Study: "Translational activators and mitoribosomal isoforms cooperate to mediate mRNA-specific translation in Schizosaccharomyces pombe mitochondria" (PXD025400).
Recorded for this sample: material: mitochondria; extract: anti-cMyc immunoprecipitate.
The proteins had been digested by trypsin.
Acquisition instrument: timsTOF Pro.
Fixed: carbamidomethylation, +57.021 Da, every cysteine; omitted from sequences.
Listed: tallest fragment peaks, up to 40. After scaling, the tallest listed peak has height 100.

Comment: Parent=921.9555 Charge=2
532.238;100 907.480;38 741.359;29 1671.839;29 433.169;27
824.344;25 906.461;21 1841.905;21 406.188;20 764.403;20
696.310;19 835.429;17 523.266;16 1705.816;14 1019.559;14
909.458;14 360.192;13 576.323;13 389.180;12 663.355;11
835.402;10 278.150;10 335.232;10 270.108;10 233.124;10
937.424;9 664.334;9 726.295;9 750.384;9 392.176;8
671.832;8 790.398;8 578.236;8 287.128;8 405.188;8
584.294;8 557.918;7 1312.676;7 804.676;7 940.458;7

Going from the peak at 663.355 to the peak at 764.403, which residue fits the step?
For a gap of 101.048, the match is threonine (T), with residue mass 101.048.

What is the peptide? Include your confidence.
1. GDPYVYEIAATSQAVMK, 0.99

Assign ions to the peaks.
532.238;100[b5] 907.480;38[none] 741.359;29[none] 1671.839;29[none] 433.169;27[b4]
824.344;25[b7] 906.461;21[y9] 1841.905;21[none] 406.188;20[none] 764.403;20[y7]
696.310;19[none] 835.429;17[y8] 523.266;16[none] 1705.816;14[none] 1019.559;14[y10]
909.458;14[none] 360.192;13[y3-NH3] 576.323;13[y5] 389.180;12[none] 663.355;11[y6]
835.402;10[none] 278.150;10[y2] 335.232;10[none] 270.108;10[b3] 233.124;10[none]
937.424;9[b8] 664.334;9[none] 726.295;9[none] 750.384;9[none] 392.176;8[none]
671.832;8[none] 790.398;8[none] 578.236;8[none] 287.128;8[none] 405.188;8[none]
584.294;8[none] 557.918;7[none] 1312.676;7[none] 804.676;7[none] 940.458;7[none]

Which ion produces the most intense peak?
m/z 532.238 is b5: the first 5 residues (GDPYV), charge 1+.

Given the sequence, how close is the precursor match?
The expected m/z is 921.9508, making the error +5.2 ppm.

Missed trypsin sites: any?
There are none.

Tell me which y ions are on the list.
y2, y5, y6, y7, y8, y9 and y10.